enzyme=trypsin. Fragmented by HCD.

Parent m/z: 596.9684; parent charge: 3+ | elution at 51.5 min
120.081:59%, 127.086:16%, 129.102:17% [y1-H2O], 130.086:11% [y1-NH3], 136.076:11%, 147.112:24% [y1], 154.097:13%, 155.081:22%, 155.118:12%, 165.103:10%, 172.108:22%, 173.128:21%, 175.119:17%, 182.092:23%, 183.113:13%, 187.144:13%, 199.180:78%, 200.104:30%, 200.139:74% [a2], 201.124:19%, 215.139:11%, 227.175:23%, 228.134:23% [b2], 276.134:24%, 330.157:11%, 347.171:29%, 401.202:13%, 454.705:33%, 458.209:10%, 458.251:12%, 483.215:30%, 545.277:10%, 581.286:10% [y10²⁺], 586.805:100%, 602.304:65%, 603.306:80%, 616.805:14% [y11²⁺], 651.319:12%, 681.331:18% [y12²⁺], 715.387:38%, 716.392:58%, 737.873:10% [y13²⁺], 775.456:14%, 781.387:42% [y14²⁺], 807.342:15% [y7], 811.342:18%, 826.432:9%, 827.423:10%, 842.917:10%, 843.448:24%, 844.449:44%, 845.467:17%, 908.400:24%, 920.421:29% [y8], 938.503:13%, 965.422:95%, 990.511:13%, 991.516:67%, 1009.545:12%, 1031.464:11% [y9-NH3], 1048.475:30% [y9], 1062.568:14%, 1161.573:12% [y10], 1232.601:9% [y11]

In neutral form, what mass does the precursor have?
Neutral mass = 3 × (m/z − 1.00728) = 1787.883 Da.

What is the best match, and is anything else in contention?
NLSLEAIQLCDRDGNK (confident)

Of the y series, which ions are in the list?
y1, y7, y8, y9, y10, y11, y12, y13 and y14.